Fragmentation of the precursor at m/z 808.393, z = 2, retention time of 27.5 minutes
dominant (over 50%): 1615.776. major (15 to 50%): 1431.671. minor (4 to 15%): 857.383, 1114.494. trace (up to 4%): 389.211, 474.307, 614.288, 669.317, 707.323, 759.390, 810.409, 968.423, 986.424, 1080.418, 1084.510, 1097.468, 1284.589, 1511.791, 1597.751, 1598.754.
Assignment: AIFGLQEGMHEVER, 0.99
PTMs: none
Chemical formula: C70H110N20O22S
Theoretical neutral mass: 1614.7824 Da
Intensity explained: 93%
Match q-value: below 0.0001
Source protein: Protein BZZ1 (PDIGIT_LOCUS5834, A0A9W4UCF5)
Protein positions: 368-381
Organism: Periconia digitata
Precursor neutral mass: 1614.771 Da
Order not shown by the fragments: A1-I2, G8-M9, E11-R14
Labelled peaks:
- b4, 389.21
- y10++, 614.29
- y5, 669.32
- y12-H2O++, 707.32
- b7, 759.39
- y7, 857.38
- y8-H2O, 968.42
- y8, 986.42
- b10, 1084.51
- y9-NH3, 1097.47
- y9, 1114.49
- y11, 1284.59
- y12, 1431.67
- parent, 1615.78

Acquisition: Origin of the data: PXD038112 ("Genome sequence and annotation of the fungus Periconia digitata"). Source species: Periconia digitata. Experimental condition: strain: Y3 (CNCM I-4278); material: mycelium. Digestion enzyme: trypsin. The data come from timsTOF Pro.